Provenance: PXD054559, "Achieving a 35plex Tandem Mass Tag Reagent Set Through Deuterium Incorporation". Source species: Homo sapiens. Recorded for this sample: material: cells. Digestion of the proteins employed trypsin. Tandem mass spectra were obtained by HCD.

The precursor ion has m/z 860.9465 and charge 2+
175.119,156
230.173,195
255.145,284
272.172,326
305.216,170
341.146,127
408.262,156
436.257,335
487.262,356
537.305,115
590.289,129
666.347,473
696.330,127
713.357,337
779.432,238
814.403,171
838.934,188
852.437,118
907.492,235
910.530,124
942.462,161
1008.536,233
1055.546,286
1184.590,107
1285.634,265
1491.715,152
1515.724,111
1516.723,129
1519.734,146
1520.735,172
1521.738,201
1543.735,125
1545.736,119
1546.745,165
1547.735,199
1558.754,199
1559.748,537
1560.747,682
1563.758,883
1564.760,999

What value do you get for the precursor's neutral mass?
Result 1719.878 Da; calc: (m/z − 1.00728) × 2.

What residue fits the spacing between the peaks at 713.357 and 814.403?
That is a gap of 101.046, so it matches threonine (T) (residue mass 101.048).

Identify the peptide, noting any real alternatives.
- [+304.2071]-MTEIQTPENTPR - almost certain, 99%

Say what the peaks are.
175.119 is y1; 272.172 is y2; 487.262 is y4; 713.357 is y6; 814.403 is y7; 942.462 is y8; 1055.546 is y9; 1184.590 is y10; 1285.634 is y11; 436.257 is b1; 537.305 is b2; 666.347 is b3; 779.432 is b4; 907.492 is b5; 1008.536 is b6; 255.145 is y2-NH3; 696.330 is y6-NH3; 408.262 is a1; 852.437 is precursor-NH3++; 341.146 is internal PEN; 305.216 is whole tag